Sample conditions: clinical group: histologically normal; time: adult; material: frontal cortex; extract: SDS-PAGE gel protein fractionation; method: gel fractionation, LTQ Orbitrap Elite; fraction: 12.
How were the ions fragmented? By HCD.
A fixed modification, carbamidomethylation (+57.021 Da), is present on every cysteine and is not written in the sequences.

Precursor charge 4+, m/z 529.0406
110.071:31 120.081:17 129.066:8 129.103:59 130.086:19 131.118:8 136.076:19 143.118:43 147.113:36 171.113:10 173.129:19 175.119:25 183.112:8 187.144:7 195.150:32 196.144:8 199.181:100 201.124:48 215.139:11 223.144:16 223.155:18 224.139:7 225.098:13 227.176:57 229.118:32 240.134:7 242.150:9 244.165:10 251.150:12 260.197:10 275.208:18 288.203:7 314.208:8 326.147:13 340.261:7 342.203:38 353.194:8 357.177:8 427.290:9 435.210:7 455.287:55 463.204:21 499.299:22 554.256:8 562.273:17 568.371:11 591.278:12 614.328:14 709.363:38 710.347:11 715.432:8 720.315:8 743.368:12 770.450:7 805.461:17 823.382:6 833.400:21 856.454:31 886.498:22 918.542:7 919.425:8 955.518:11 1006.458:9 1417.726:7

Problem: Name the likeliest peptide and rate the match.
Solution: IILDIQPGGNHVIEDSHKK
How sure: very high, 99%

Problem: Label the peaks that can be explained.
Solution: 110.071: H immonium; 129.103: y1-H2O; 130.086: y1-NH3; 147.113: y1; 199.181: a2; 227.176: b2; 275.208: y2; 326.147: int PGGN; 340.261: b3; 342.203: int ILD; 353.194: int SHK; 357.177: int DIQ; 427.290: a4; 455.287: b4; 463.204: int PGGNH; 499.299: y4; 562.273: int PGGNHV; 568.371: b5; 614.328: y5; 709.363: y13^2+; 743.368: y6; 856.454: y7; 955.518: y8; 1417.726: y13

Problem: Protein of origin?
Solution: Prolyl endopeptidase-like (PREPL, Q4J6C6), residues 680 to 698.

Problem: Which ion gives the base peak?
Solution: Identity of m/z 199.181: a2 - the first 2 residues (II), charge 1+, minus CO.

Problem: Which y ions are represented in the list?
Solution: y1, y2, y4, y5, y6, y7, y8 and y13.

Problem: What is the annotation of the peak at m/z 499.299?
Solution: The peak at m/z 499.299 is assigned to y4, which represents the last 4 residues (SHKK), charge 1+.